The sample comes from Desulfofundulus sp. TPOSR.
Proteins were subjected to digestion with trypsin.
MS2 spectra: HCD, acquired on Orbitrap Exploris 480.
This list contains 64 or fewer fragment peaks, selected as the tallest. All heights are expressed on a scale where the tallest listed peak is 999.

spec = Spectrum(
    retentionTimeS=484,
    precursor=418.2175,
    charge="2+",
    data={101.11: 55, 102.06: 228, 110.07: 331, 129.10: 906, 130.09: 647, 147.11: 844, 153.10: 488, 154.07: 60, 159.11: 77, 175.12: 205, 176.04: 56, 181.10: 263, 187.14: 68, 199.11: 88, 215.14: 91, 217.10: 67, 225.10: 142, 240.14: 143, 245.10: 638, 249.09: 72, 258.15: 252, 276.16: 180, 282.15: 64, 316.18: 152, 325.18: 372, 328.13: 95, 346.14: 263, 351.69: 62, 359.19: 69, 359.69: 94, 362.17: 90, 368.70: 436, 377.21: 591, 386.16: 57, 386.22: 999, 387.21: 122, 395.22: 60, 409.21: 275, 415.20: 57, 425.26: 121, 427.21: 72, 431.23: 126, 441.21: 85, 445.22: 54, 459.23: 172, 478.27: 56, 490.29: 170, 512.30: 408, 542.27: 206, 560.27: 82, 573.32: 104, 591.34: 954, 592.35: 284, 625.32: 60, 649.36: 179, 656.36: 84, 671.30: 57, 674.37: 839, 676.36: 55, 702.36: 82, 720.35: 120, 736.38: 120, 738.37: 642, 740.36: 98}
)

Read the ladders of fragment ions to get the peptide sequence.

The uncharged mass of the precursor at m/z 418.2175 (2+) is 834.420 Da.

The y series goes from the C-terminus, and its starting value is water plus a proton (19.018):
y1 147.11: +128.09 = K
y2 276.16: +129.05 = E
y3 377.21: +101.05 = T
y4 490.29: +113.08 = L/I
y5 591.34: +101.05 = T
y6 738.37: +147.03 = M(+15.99)
Step from the last y ion to MH+: 97.06 = P

b ladder, read from the N-terminal end, beginning with a proton (1.007):
b2 245.10: +244.09 = a gap (could be M(+15.99) + P, in either order)
b3 346.14: +101.04 = T
b4 459.23: +113.09 = L/I
b5 560.27: +101.04 = T
Step from the final b ion to the whole peptide (MH+ - H2O): 257.15 = a gap (could be E + K, or R + T, in either order)

The matched sequence, PM[Oxidation]TITEK, has a theoretical mass of 834.416 Da. Caveat: nothing in these steps tells L from I.

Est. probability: 0.99
Peaks accounted for:
147.11: y1 +K
276.16: y2 +E
377.21: y3 +T
490.29: y4 +I
591.34: y5 +T
738.37: y6 +M[Oxidation]
245.10: b2 +PM[Oxidation]
346.14: b3 +T
459.23: b4 +I
560.27: b5 +T
129.10: y1-H2O
130.09: y1-NH3
258.15: y2-H2O
359.19: y3-H2O
573.32: y5-H2O
674.37: y6-CH4SO
720.35: y6-H2O
181.10: b2-CH4SO
282.15: b3-CH4SO
328.13: b3-H2O
441.21: b4-H2O
542.27: b5-H2O
625.32: b6-CH4SO
671.30: b6-H2O
217.10: a2
431.23: a4
386.22: precursor-CH4SO 2+
409.21: precursor-H2O 2+
187.14: internal TI-CO
215.14: internal TI
249.09: internal M[Oxidation]T
101.11: K immonium
102.06: E immonium